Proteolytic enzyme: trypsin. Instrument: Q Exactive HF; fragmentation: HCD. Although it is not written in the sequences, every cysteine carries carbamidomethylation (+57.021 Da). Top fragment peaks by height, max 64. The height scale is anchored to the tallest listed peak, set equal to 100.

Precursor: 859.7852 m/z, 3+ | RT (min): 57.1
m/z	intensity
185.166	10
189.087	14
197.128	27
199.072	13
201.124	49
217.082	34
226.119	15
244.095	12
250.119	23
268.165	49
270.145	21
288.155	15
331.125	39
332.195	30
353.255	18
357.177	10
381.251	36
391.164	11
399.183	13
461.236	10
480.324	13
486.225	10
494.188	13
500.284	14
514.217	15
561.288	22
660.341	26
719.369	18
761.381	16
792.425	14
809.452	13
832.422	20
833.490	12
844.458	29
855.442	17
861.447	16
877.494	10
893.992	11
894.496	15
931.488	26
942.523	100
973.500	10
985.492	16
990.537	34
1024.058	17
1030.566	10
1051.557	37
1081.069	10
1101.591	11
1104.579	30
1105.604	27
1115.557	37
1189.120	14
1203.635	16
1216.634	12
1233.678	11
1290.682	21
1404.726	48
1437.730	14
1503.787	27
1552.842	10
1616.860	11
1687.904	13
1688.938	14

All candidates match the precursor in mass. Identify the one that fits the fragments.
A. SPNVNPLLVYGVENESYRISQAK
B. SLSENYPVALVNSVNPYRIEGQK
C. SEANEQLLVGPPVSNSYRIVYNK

Answer: B, SLSENYPVALVNSVNPYRIEGQK. The matched b and y ions number 0 for A, 18 for B and 2 for C.

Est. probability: 0.99
Identified fragments:
y3	332.20
y4	461.24
y8	990.54
y9	1104.58
y10	1203.64
y11	1290.68
y12	1404.73
y13	1503.79
y14	1616.86
y15	1687.90
y15^2+	844.46
y16^2+	893.99
y17^2+	942.52
y18^2+	1024.06
y19^2+	1081.07
y21^2+	1189.12
b2	201.12
b3	288.16
y8-17	973.50
b3-18	270.15
b4-18	399.18
b5-17	514.22
internal SE-28	189.09
internal PV	197.13
internal SE-18	199.07
internal SE	217.08
internal EN	244.10
internal PVA	268.17
internal SEN	331.13
internal PVAL	381.25
internal SENY	494.19
y16^2+ isotope	894.50